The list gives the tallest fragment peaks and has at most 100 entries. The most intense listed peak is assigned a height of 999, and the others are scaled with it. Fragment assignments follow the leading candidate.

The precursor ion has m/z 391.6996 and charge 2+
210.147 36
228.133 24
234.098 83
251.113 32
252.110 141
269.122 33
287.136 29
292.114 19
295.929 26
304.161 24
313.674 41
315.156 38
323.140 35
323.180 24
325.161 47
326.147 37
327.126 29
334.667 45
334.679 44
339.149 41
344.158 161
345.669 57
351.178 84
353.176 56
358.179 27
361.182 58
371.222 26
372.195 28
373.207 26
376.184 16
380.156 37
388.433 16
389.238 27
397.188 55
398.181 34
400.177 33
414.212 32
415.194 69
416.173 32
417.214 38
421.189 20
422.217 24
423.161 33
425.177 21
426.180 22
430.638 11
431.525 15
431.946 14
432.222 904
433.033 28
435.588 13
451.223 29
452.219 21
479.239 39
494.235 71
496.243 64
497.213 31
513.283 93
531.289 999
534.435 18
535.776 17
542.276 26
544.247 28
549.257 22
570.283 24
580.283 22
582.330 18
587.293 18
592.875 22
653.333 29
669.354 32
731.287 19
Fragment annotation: 304.161 -> y2, 361.182 -> y3, 432.222 -> y4, 531.289 -> y5, 334.679 -> y6²⁺, 252.110 -> b3, 351.178 -> b4, 422.217 -> b5, 479.239 -> b6, 287.136 -> y2-NH3, 344.158 -> y3-NH3, 414.212 -> y4-H2O, 415.194 -> y4-NH3, 513.283 -> y5-H2O, 234.098 -> b3-H2O, 228.133 -> int VAG
Best hit: GGHVAGER (near certain)
PTMs: none
Chemical formula: C31H51N13O11
Precursor mass error: +2.0 ppm
Cleavages seen: 5 of 7
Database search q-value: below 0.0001
Source protein: hydroxymethylpyrimidine kinase (CCNA_03331, A0A0H3CC24)
Position in protein: 179-186
Measured neutral mass: 781.385 Da

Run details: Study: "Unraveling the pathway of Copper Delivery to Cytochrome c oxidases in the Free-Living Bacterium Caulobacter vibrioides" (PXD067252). Derived from Caulobacter vibrioides NA1000. The protein sample was treated with trypsin for digestion. Run on timsTOF Pro.